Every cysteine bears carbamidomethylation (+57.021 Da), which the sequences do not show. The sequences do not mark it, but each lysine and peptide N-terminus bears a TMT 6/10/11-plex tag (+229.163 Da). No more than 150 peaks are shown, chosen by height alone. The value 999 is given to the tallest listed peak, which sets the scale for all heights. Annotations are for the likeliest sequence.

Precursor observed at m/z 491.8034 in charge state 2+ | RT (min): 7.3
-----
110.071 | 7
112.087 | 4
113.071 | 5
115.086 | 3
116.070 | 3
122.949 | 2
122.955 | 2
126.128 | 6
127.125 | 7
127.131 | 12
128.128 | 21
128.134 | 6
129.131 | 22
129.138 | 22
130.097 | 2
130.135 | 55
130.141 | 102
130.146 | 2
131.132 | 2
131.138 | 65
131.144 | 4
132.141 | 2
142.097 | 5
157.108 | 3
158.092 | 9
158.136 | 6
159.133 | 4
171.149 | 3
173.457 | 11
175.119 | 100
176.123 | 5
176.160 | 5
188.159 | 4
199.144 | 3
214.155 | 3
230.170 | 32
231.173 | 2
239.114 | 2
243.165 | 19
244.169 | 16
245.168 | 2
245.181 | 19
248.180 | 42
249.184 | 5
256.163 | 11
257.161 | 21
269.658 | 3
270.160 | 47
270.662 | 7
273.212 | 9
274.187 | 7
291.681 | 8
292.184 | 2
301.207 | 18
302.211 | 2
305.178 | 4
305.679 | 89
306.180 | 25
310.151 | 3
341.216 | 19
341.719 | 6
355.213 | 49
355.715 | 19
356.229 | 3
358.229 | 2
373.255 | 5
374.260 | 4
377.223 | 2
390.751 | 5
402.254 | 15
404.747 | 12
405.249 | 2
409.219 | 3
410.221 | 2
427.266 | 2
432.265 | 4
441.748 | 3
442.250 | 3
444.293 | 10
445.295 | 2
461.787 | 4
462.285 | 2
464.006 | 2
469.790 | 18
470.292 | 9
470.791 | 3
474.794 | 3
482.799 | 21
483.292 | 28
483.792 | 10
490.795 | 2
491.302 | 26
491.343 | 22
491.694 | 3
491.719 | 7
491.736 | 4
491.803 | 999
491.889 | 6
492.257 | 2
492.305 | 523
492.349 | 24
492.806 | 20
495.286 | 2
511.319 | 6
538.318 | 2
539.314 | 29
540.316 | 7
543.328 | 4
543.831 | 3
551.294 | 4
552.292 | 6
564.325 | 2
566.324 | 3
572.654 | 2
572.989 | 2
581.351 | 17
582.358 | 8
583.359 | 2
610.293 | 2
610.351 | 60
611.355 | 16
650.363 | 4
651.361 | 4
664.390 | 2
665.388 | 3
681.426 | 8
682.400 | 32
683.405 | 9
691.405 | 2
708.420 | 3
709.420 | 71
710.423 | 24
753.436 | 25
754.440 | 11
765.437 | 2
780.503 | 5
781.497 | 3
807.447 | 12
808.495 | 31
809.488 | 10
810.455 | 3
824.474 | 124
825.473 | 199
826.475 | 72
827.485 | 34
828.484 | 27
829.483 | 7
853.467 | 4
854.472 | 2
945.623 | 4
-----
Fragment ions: 175.12 is y1; 274.19 is y2; 373.26 is y3; 444.29 is y4; 581.35 is y5; 682.40 is y6; 301.21 is b1; 402.25 is b2; 539.31 is b3; 610.35 is b4; 305.68 is b4 2+; 709.42 is b5; 355.21 is b5 2+; 808.50 is b6; 404.75 is b6 2+; 157.11 is y1-H2O; 158.09 is y1-NH3; 257.16 is y2-NH3; 356.23 is y3-NH3; 427.27 is y4-NH3; 564.33 is y5-NH3; 664.39 is y6-H2O; 691.41 is b5-H2O; 273.21 is a1; 511.32 is a3; 582.36 is a4; 681.43 is a5; 482.80 is parent-H2O 2+; 483.29 is parent-NH3 2+; 491.80 is parent 2+; 171.15 is int. VV-CO; 199.14 is int. VV; 239.11 is int. TH; 310.15 is int. THA; 409.22 is int. THAV; 110.07 is immonium H; 112.09 is immonium R-NH3; 230.17 is cleaved tag; 126.13 is reporter; 127.13 is reporter; 127.13 is reporter; 128.13 is reporter; 128.13 is reporter; 129.13 is reporter; 129.14 is reporter; 130.14 is reporter; 130.14 is reporter; 130.15 is reporter; 131.13 is reporter; 131.14 is reporter; 131.14 is reporter; 132.14 is reporter 13C; 176.12 is y1 13C; 231.17 is cleaved tag 13C; 302.21 is b1 13C; 306.18 is b4 2+ 13C; 355.72 is b5 2+ 13C; 405.25 is b6 2+ 13C; 410.22 is int. THAV 13C; 445.30 is y4 13C; 483.79 is parent-NH3 2+ 13C; 492.31 is parent 2+ 13C; 492.81 is parent 2+ 13C2; 540.32 is b3 13C; 583.36 is a4 13C; 611.36 is b4 13C; 683.41 is y6 13C; 710.42 is b5 13C
Hits: {"ATHAVVR": "99%"}
Chemical formula: C40[13C]4H76N13[15N]O11
Precursor mass error: -0.0 ppm
Share of listed intensity explained: 73%
Bond coverage: 6 of 6
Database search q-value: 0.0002
Measured neutral mass: 981.592 Da
Order taken from the database: none

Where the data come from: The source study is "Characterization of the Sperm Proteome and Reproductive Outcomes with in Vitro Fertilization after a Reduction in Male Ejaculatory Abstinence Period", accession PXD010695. Organism(s): Homo sapiens. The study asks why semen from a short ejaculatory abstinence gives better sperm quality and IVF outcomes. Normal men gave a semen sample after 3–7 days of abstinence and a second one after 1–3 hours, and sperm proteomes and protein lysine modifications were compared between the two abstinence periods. Experimental condition: material: sperm from semen; clinical group: normal. Cleaved with trypsin. Precursors were fragmented using HCD; instrument: Orbitrap Fusion.